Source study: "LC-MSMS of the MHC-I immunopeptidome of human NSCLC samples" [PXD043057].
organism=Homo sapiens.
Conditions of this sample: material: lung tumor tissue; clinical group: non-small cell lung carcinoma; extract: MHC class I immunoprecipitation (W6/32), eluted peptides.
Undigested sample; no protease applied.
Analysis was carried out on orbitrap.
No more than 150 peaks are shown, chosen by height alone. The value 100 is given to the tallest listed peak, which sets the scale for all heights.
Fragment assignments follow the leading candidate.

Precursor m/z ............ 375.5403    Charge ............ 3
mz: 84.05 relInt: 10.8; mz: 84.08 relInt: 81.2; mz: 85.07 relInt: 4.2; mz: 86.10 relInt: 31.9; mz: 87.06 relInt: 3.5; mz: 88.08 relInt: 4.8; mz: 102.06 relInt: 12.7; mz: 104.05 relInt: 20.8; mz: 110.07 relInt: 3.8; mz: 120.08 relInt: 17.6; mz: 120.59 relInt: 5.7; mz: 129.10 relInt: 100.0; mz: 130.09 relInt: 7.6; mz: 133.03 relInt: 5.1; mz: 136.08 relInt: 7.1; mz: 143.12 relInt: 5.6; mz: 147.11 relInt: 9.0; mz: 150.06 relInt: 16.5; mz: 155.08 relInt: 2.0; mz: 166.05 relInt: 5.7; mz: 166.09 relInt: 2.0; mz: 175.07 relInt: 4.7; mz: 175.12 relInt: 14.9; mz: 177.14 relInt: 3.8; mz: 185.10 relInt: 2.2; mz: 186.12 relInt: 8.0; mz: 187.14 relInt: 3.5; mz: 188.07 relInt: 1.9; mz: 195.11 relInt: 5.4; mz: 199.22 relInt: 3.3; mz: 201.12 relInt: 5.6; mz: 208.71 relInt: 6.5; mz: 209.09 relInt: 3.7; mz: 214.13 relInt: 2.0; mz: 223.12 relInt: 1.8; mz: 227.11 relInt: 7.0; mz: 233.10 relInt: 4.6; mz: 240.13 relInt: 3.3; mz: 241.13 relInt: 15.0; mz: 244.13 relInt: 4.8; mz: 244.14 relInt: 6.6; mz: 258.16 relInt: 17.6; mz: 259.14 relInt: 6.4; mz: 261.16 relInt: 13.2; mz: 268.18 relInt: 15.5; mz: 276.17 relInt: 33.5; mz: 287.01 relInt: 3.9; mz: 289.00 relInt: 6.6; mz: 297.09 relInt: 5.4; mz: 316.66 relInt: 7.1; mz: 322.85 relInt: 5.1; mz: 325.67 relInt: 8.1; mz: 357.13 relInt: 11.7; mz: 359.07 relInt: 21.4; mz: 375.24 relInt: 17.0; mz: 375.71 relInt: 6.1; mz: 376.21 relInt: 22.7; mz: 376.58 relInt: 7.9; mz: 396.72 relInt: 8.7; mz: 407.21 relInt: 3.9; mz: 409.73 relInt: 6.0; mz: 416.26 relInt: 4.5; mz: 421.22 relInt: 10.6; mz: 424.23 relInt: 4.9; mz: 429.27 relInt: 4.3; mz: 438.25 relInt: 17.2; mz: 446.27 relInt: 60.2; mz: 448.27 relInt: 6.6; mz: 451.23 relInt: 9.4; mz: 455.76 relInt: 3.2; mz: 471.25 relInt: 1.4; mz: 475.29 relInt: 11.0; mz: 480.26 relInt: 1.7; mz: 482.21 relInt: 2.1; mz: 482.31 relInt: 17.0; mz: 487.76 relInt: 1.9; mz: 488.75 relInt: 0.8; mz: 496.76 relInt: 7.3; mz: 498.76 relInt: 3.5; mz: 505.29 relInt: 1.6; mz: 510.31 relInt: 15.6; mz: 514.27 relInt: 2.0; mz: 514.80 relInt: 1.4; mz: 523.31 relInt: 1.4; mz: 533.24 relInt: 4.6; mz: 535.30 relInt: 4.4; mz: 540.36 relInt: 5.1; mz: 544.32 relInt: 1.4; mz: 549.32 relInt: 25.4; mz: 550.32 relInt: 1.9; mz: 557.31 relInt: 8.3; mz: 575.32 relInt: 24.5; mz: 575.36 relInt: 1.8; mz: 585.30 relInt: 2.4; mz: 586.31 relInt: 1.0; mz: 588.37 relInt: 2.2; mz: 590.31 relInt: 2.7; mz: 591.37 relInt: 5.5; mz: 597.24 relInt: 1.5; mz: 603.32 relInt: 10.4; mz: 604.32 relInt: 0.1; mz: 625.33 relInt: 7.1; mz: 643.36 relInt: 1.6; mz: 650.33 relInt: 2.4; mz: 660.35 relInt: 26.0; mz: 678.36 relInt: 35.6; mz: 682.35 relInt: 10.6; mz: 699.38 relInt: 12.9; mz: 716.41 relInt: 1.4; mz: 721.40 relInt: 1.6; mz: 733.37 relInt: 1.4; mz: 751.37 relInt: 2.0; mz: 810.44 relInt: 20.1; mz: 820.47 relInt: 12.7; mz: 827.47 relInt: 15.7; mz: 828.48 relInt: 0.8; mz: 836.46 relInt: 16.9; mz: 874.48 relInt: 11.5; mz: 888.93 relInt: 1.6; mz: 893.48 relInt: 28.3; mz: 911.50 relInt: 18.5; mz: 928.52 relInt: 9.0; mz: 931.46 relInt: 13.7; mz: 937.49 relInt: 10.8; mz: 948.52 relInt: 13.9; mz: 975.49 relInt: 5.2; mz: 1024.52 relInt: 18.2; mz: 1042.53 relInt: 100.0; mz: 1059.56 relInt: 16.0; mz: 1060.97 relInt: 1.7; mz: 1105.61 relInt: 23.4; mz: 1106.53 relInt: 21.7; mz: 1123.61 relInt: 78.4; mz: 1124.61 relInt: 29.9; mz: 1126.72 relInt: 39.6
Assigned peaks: imm. K-NH3 (84.08); imm. L/I (86.10); imm. N (87.06); y1-H2O (129.10); y1-NH3 (130.09); imm. Y (136.08); y1 (147.11); b2-NH3 (227.11); y2-NH3 (244.13); b2 (244.14); y2 (261.16); b5-H2O^2+ (316.66); b5^2+ (325.67); b3 (407.21); y4 (475.29); b4 (535.30); y5 (590.31); b5 (650.33); b6-H2O (733.37); b6 (751.37); precursor (1124.61)
Sequence: SRYKDTINK (fairly high)
Mods: none; Calculated mass: 1123.5986 Da; Error: +0.4 ppm; Share of listed intensity explained: 22%; Backbone bonds with an ion: 7 of 8; Organism: Homo sapiens; Stretches of unproven order: S1-R2
Likely also present: TRYKEAVTR, charge 3, m/z 375.21; its peaks: y1 (175.12); b2 (258.16); y2 (276.17); y3 (375.24); b3 (421.22); y4 (446.27); b4 (549.32); y5 (575.32); b5 (678.36)